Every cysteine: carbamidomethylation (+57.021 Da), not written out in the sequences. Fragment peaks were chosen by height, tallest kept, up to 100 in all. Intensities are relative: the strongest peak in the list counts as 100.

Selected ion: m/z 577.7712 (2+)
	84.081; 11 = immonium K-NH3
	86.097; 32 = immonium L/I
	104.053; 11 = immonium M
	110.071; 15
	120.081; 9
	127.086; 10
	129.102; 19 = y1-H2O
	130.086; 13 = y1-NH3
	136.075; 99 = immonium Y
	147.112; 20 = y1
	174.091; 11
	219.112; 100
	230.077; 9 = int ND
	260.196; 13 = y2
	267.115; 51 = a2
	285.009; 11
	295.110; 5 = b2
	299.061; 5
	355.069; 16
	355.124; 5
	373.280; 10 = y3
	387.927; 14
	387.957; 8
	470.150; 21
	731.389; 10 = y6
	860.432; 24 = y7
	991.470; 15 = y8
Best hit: YMEENDLLK
Confidence: confident
Modifications: none | Chemical formula: C50H79N11O18S | Theoretical neutral mass: 1153.5325 Da | Mass error: -4.0 ppm | Backbone bonds with an ion: 6 of 8 | Organism: Bos taurus | Neutral mass: 1153.528 Da | Stretches of unproven order: E4-D6

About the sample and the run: Organism of origin: Bos taurus. Sample details: strain: TBL20 (BL20 infected with Theileria annulata Hissar); material: extracellular vesicles from culture supernatant; treatment: Theileria annulata infection; time: 12 hours conditioning; medium: RPMI with 20% EV-depleted fetal calf serum; extract: ultracentrifugation EV pellet, tryptic digest. The protease here was trypsin. Source instrument: Q Exactive.